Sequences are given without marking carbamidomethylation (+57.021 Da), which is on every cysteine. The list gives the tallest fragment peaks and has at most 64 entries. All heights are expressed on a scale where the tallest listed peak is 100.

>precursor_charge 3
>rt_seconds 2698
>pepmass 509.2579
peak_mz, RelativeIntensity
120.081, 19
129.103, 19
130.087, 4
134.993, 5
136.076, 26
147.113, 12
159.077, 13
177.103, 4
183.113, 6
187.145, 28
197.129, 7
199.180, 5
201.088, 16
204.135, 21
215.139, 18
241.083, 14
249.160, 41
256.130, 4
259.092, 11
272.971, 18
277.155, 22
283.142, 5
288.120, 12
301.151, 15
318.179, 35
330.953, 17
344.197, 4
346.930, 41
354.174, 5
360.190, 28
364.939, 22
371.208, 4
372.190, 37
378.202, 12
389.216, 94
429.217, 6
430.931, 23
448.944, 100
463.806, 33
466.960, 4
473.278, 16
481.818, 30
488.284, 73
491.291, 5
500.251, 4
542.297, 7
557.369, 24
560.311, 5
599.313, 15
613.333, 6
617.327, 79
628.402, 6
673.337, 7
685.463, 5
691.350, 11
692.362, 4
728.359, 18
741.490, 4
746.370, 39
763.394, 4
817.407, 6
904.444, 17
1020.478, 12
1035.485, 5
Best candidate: IYTIMSAEEVANGK
Certainty: firm, 99%
Mods: none
Formula: C66H108N16O23S
Monoisotopic mass: 1524.7494 Da
Source protein: CCR4-NOT transcription complex subunit 6-like (CNOT6L, Q96LI5)
Precursor neutral mass: 1524.752 Da
Residues whose order the peaks leave open: I1-Y2
Assigned peaks: [(389.22, "y4"), (617.33, "y6"), (488.28, "y5"), (249.16, "a2"), (746.37, "y7"), (372.19, "y4-NH3"), (318.18, "y3"), (187.15, "int. TI-CO"), (360.19, "b3-H2O"), (136.08, "imm. Y"), (277.16, "b2"), (204.14, "y2"), (129.10, "y1-H2O"), (728.36, "y7-H2O"), (215.14, "int. TI"), (904.44, "y9"), (201.09, "int. AE"), (473.28, "b4-H2O"), (599.31, "y6-H2O"), (301.15, "y3-NH3"), (241.08, "int. EE-H2O"), (159.08, "int. SA"), (288.12, "int. SAE"), (147.11, "y1"), (378.20, "b3"), (1020.48, "b9-H2O"), (259.09, "int. EE"), (691.35, "b6-H2O"), (197.13, "int. TI-H2O"), (817.41, "y8"), (1035.49, "y10"), (491.29, "b4"), (130.09, "y1-NH3"), (371.21, "y4-H2O")]

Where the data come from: The sample derives from Homo sapiens. Digestion was done with trypsin. The fragments were produced by HCD.